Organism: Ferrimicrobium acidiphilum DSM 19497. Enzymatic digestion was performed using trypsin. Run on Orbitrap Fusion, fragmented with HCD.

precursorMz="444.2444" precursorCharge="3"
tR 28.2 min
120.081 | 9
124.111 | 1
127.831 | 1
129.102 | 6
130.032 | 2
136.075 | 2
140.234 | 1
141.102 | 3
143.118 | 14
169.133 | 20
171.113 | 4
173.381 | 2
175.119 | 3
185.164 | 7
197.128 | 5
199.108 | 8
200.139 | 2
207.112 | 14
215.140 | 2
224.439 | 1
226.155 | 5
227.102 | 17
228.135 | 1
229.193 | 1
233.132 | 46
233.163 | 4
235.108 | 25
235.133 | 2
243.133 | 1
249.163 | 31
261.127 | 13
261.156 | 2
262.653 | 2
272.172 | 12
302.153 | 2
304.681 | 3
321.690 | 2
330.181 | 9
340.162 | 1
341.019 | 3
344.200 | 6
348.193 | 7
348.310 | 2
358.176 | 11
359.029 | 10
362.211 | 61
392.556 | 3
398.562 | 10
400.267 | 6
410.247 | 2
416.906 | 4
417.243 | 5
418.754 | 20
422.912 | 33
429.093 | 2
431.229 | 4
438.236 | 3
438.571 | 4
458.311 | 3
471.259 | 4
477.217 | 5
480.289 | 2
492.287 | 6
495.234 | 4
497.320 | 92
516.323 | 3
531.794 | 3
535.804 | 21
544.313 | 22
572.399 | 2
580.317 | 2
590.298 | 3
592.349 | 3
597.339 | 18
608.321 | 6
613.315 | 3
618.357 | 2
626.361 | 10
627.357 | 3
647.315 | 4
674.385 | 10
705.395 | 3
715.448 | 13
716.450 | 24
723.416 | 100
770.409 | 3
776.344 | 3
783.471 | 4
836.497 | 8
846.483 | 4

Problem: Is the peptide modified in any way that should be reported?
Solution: Yes, namely oxidation on M1.

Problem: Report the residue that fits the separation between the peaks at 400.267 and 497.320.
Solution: Gap 97.053: proline (P), residue mass 97.053.

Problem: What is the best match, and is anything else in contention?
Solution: M(+15.99)LSFLPEPKPR
Certainty: 99%
Lower-ranked matches: -

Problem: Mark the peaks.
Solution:
120.081	immonium F
175.119	y(1)
197.128	b(2)-CH4SO
199.108	internal PE-CO
207.112	internal SF-CO
226.155	internal PK
227.102	internal PE
233.132	a(2)
235.108	internal SF
249.163	y(4)++
261.127	b(2)
272.172	y(2)
304.681	y(5)-H2O++
330.181	internal LSF-H2O
348.193	internal LSF
362.211	y(6)++
400.267	y(3)
418.754	y(7)++
422.912	prec-CH4SO+++
431.229	b(4)-CH4SO
438.571	prec-NH3+++
477.217	b(4)-H2O
480.289	y(4)-NH3
492.287	y(8)++
497.320	y(4)
535.804	y(9)++
544.313	b(5)-CH4SO
590.298	b(5)-H2O
592.349	y(10)++
626.361	y(5)
723.416	y(6)
770.409	b(7)-CH4SO
836.497	y(7)

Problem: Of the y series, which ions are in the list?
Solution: y1, y2, y3, y4, y5, y6, y7, y8, y9 and y10.

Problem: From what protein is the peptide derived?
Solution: NAD-specific glutamate dehydrogenase (gdhB, A0A0D8FYP6), residues 757 to 767.

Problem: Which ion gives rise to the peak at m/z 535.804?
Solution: Assignment for m/z 535.804: y(9)++, i.e. the last 9 residues (SFLPEPKPR), charge 2+.